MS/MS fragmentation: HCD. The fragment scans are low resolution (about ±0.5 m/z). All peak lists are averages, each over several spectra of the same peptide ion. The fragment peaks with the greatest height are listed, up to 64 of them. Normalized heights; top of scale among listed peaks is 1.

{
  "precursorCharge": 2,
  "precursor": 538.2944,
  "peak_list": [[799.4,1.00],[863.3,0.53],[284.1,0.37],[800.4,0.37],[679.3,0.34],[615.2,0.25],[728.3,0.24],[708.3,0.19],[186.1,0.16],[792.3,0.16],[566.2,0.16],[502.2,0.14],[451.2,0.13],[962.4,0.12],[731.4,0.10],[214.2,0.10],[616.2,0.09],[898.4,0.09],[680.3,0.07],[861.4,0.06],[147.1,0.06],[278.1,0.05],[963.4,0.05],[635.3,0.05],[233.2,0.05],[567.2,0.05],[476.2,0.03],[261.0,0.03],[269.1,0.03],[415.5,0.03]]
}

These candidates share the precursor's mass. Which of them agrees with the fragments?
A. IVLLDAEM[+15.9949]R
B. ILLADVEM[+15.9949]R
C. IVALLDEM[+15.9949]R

IVALLDEM[+15.9949]R, choice C. Matched b and y ions per candidate: 3 for A, 2 for B and 7 for C.

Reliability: 0.99
Annotation:
b3 284.1
y3 451.2
y4 566.2
y4 M+1 567.2
y5 679.3
y5 M+1 680.3
y6 792.3
y7 863.3
y8 962.4
y8 M+1 963.4